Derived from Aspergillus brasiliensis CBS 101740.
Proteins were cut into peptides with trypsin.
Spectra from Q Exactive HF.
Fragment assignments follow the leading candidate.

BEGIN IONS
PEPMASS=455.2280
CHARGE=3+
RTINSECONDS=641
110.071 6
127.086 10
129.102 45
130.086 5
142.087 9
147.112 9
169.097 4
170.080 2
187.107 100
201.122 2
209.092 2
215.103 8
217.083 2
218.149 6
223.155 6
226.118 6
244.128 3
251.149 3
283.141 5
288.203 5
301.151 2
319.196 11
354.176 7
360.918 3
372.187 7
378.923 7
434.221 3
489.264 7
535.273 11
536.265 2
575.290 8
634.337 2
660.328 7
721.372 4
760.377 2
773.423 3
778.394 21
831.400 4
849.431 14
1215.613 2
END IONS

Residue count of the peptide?
Residue count: 14.

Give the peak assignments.
y1 +K: 147.112
y2 +A: 218.149
y3 +T: 319.196
y4 +D: 434.221
y5 +T: 535.273
y6 +V: 634.337
y7 +S: 721.372
y8 +G: 778.394
y9 +A: 849.431
y10 2+ +K: 489.264
y12 2+ +GD: 575.290
b2 +DV: 215.103
y1-H2O: 129.102
y1-NH3: 130.086
y2-NH3: 201.122
y8-H2O: 760.377
a2: 187.107
a3: 244.128
int. TD: 217.083
int. GDK: 301.151
int. GDKA: 372.187

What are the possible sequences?
- DVGDKAGSVTDTAK - 99%

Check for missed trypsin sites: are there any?
Yes: after K5 (1 in all).

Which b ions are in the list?
b2.

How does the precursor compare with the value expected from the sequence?
Against the calculated m/z of 455.2282, the error is -0.4 ppm.

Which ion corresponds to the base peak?
Peak m/z 187.107 -> a2: the first 2 residues (DV), charge 1+, minus CO.